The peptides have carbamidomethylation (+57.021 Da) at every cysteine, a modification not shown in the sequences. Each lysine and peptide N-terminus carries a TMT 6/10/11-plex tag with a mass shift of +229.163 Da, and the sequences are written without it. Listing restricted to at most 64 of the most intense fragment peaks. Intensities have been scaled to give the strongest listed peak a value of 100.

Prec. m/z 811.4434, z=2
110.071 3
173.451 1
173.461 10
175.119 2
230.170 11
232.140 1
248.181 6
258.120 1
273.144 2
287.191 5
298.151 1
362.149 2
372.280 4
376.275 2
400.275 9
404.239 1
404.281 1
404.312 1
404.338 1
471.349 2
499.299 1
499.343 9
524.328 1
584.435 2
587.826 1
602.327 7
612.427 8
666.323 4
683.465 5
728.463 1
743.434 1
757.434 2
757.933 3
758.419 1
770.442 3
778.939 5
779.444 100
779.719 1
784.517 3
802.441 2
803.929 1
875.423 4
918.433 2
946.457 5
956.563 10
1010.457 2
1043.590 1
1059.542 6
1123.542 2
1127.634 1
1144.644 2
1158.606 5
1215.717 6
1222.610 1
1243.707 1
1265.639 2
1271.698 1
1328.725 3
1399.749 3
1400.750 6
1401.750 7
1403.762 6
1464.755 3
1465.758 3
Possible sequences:
1. GIVIATGDSTVM[Oxidation]GR - very strong, 99%
PTMs: oxidation on M12; Chemical formula: C65[13C]4H121N18[15N]O23S; Calculated mass: 1620.8708 Da; Intensity explained: 72%; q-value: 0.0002; Source protein: Sodium/potassium-transporting ATPase subunit alpha-4 (ATP1A4, Q13733); Protein's organism: Homo sapiens; Measured neutral mass: 1620.872 Da; Order not fixed by the main ion series: G7-D8
Labelled peaks: {"y(1)": 175.119, "intact tag": 230.170, "y(2)": 232.140, "b(1)": 287.191, "y(3)-NH3": 362.149, "a(2)": 372.280, "b(2)": 400.275, "a(3)": 471.349, "b(3)": 499.343, "a(4)": 584.435, "y(6)-CH4SO": 602.327, "b(4)": 612.427, "y(6)": 666.323, "b(5)": 683.465, "parent-CH4SO(2+)": 779.444, "b(6)": 784.517, "parent-H2O(2+)": 802.441, "y(9)-CH4SO": 875.423, "y(10)-CH4SO": 946.457, "b(8)": 956.563, "y(10)": 1010.457, "b(9)": 1043.590, "y(11)-CH4SO": 1059.542, "y(11)": 1123.542, "b(10)": 1144.644, "y(12)-CH4SO": 1158.606, "a(11)": 1215.717, "y(12)": 1222.610, "b(11)": 1243.707, "y(13)-CH4SO": 1271.698}

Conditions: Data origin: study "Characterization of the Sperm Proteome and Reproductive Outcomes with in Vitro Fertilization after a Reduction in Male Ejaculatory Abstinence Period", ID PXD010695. The sample originates from Homo sapiens. Digestion: trypsin. Fragment spectra were generated by HCD and measured on Orbitrap Fusion.